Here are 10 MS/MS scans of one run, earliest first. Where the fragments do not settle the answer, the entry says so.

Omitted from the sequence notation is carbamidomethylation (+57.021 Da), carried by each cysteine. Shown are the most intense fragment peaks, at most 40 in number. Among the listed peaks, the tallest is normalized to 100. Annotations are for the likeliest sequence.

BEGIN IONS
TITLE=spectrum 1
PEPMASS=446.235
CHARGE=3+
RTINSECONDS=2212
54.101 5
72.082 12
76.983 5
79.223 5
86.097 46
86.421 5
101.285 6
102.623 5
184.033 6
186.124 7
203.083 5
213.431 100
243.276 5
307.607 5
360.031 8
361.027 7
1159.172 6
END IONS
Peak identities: -
Assignment: unidentified

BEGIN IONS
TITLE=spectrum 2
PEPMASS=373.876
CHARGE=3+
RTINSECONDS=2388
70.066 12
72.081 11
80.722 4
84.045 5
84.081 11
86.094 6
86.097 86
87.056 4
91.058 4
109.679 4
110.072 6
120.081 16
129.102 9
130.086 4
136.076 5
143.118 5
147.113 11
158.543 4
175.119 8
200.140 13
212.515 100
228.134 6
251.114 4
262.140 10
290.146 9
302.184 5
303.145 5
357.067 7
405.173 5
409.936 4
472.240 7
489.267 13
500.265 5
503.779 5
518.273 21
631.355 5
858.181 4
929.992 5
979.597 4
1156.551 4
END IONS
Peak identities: -
Assignment: no reliable match

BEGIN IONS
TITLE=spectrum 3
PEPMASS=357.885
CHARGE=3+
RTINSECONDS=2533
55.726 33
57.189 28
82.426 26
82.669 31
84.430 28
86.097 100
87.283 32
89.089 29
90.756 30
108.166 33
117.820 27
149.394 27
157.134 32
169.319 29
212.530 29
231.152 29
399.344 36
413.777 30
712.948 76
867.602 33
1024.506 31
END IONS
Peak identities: -
Assignment: no peptide assigned

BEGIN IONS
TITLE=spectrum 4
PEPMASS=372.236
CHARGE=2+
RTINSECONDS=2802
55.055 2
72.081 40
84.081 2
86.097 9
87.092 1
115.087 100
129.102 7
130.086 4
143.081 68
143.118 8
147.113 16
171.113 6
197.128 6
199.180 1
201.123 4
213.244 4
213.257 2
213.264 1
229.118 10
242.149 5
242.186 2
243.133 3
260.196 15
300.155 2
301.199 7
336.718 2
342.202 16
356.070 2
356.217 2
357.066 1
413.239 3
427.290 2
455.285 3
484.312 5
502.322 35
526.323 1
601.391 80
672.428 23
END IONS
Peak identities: 115.087 a2 | 601.391 y5 | 143.081 b2 | 72.081 immonium V | 502.322 y4 | 672.428 y6 | 342.202 int(VEL) | 147.113 y1 | 260.196 y2 | 229.118 int(VE) | 86.097 immonium L/I | 143.118 int(AV-CO) | 129.102 y1-H2O | 301.199 y5++ | 171.113 int(AV) | 484.312 y4-H2O | 242.149 b3 | 130.086 y1-NH3 | 201.123 int(VE-CO) | 413.239 int(AVEL) | 243.133 int(EL) | 455.285 int(VELL) | 300.155 int(AVE) | 84.081 immonium K-NH3 | 242.186 y2-H2O | 356.217 int(ELL) | 336.718 y6++
Assignment: AAVELLK (prob. 40%) or AAVEILK (prob. 40%) or something unlisted (prob. 20%)

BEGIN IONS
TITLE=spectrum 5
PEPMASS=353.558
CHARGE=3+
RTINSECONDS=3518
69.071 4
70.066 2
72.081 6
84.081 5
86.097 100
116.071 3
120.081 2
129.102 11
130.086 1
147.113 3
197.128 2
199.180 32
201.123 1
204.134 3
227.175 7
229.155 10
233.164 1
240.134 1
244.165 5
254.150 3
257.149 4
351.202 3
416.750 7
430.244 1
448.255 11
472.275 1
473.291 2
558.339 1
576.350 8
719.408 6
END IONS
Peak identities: -
Assignment: unidentified

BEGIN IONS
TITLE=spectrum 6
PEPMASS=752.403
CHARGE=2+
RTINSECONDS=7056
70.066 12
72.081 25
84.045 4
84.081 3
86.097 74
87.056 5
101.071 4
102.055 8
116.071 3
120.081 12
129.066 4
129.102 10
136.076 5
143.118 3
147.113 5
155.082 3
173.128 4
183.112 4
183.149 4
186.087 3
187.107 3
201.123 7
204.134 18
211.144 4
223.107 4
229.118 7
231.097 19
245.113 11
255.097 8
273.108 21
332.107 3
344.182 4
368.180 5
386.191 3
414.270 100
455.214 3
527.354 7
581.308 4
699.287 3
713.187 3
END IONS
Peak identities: -
Assignment: no confident match

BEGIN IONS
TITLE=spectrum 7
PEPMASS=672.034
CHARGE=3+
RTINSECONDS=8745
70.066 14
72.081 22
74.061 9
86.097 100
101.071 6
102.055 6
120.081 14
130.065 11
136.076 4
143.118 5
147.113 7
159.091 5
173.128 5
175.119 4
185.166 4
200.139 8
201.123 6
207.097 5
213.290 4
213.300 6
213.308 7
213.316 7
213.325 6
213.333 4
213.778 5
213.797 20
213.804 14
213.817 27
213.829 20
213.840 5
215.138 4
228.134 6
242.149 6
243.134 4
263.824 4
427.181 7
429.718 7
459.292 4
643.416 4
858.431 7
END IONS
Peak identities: -
Assignment: not identified

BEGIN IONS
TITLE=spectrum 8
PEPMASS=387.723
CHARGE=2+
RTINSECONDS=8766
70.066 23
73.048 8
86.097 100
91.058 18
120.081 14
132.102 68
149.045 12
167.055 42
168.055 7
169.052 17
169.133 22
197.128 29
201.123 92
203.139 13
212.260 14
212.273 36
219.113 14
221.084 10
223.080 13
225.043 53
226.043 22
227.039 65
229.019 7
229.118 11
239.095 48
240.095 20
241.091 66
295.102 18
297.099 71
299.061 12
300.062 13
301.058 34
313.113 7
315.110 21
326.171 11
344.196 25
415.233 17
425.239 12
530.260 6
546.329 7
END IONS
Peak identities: -
Assignment: unknown

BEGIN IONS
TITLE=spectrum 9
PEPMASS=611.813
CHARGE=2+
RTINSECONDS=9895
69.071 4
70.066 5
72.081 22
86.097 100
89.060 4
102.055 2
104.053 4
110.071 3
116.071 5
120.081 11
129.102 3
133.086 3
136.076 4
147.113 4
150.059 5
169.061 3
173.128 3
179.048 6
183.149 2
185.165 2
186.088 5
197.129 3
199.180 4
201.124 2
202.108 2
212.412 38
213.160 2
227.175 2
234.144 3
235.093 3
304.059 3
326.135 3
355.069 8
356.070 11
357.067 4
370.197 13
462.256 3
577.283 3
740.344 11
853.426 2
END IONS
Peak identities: -
Assignment: no confident match

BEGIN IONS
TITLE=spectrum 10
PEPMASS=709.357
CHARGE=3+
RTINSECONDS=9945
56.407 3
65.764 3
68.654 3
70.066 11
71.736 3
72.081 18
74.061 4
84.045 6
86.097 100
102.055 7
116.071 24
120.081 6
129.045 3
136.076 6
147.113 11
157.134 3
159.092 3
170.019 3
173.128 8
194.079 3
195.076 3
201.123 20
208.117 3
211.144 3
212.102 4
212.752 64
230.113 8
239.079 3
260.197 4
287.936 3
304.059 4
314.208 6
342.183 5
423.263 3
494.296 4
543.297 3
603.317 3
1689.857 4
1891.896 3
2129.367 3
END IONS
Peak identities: -
Assignment: unknown

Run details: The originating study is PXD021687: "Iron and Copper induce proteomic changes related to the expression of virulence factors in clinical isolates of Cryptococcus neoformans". This sample is of Cryptococcus neoformans VNI origin. Peptides were produced with trypsin as the protease. Acquisition was done on Q Exactive HF.